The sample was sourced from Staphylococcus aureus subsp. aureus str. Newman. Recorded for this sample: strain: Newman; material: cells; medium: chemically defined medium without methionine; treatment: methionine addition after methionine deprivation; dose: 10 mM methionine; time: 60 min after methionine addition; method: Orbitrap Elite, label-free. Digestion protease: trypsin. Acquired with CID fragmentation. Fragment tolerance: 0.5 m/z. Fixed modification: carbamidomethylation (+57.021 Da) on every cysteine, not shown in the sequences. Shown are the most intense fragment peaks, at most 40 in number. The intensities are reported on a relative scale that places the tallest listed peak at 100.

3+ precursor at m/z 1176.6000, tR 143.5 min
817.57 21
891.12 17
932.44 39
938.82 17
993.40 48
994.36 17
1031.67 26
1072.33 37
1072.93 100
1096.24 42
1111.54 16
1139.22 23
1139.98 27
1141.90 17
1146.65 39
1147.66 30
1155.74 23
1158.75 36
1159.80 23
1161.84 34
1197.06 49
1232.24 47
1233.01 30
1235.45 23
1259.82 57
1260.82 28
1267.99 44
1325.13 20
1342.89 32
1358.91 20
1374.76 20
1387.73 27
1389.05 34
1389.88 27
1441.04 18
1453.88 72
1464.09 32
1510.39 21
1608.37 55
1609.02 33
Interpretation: M[+15.9949]IAPVLE[-18.0106]ELAADYEGKADILKLDVDENPSTAAK [0.20]; else M[+15.9949]IAPVLEE[-18.0106]LAADYEGKADILKLDVDENPSTAAK [0.10]
Too few site-determining ions to place the modification firmly.
Matched peaks under the best match: y8+ at 817.57; y9+ at 932.44; y19++ at 993.40; y10+ at 1031.67; y21++ at 1139.22; y11+ at 1146.65; y11+ 13C at 1147.66; y22++ at 1197.06; y23++ at 1232.24; y12+ at 1259.82; y12+ 13C at 1260.82; y24++ at 1267.99; y13+ at 1387.73; y26++ at 1389.05